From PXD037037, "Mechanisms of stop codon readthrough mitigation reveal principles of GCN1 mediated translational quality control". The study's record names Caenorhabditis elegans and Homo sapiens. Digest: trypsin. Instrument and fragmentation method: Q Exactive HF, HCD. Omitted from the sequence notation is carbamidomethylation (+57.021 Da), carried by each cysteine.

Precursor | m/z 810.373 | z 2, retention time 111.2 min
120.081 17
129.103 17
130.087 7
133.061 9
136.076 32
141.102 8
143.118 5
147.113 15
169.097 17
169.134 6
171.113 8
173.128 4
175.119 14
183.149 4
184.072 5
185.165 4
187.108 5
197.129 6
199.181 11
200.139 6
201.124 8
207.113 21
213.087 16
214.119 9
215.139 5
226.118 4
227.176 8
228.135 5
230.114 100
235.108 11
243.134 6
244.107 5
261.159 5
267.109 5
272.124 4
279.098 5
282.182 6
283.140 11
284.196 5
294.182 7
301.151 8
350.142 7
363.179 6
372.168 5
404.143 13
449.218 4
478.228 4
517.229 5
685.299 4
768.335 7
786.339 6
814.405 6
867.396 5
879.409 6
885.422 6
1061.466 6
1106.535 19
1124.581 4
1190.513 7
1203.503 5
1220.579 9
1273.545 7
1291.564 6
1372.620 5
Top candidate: AYDGVGDFVHETVPN
Match confidence: 0.90
Chemical formula: C72H102N18O25
Calculated mass: 1618.7264 Da
Explained intensity: 41%
From protein: Reticulon-like protein (ret-1, G5EDI2)
Position in protein: 2888-2902
Species: Caenorhabditis elegans
Measured neutral mass: 1618.731 Da
Specificity: one end was not made by the enzyme
Stretches of unproven order: A1-Y2, D3-H10
Fragment matches: immonium F at 120.081 | y1+ at 133.061 | immonium Y at 136.076 | a2+ at 207.113 | y2-NH3+ at 213.087 | int(GVG) at 214.119 | y2+ at 230.114 | b2+ at 235.108 | int(DGV) at 272.124 | b10+ at 1061.466 | b11+ at 1190.513 | b12-H2O+ at 1273.545 | b12+ at 1291.564 | b13-H2O+ at 1372.620